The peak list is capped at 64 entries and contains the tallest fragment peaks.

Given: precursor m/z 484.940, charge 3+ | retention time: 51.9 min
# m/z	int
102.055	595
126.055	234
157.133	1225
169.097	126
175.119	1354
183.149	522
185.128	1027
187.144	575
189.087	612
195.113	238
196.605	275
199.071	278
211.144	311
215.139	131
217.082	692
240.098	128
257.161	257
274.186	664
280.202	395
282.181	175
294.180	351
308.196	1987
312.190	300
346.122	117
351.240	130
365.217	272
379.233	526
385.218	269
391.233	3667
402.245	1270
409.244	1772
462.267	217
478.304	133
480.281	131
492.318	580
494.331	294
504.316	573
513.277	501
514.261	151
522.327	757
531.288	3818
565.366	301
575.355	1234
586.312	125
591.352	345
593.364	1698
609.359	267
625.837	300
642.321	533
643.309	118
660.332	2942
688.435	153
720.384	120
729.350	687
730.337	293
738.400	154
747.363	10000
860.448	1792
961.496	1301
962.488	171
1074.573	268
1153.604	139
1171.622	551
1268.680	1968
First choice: IAPPITISEEQVR
Assignment confidence: 99%
Modifications: none
Calculated monoisotopic mass: 1451.7984 Da
Share of listed intensity explained: 86%
Cleavages seen: 11 of 12
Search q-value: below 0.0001
Species: Sordaria macrospora
Precursor neutral mass: 1451.798 Da
Interpreted peaks: imm E at 102.055, a2 at 157.133, internal AP at 169.097, y1 at 175.119, internal PI-CO at 183.149, b2 at 185.128, internal IT-CO at 187.144, internal SE-CO at 189.087, internal PP at 195.113, internal SE-H2O at 199.071, internal PI at 211.144, internal IT at 215.139, internal SE at 217.082, y2-NH3 at 257.161, y2 at 274.186, b3 at 282.181, internal PIT-H2O at 294.180, internal PPI at 308.196, internal PIT at 312.190, internal SEE at 346.122, a4 at 351.240, b4 at 379.233, y3-NH3 at 385.218, y3 at 402.245, internal PPIT at 409.244, b5 at 492.318, y4-H2O at 513.277, y4-NH3 at 514.261, internal PPITI at 522.327, y4 at 531.288, a6 at 565.366, b6-H2O at 575.355, y10(2+) at 586.312, b6 at 593.364, internal PPITIS at 609.359, y11-H2O(2+) at 625.837, y5-H2O at 642.321, y5-NH3 at 643.309, y5 at 660.332, b7-H2O at 688.435, y6-H2O at 729.350, y6-NH3 at 730.337, y6 at 747.363, y7 at 860.448, y8 at 961.496, y9 at 1074.573, y10 at 1171.622, y11 at 1268.680

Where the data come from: The analysed material came from Sordaria macrospora. The sample: strain: R19027 (wild type); genotype: wild type; genome: PRJNA391581; material: mycelium; time: 7 days; medium: BMM liquid medium; method: trypsin digestion, pH 8. Proteolytic enzyme: trypsin.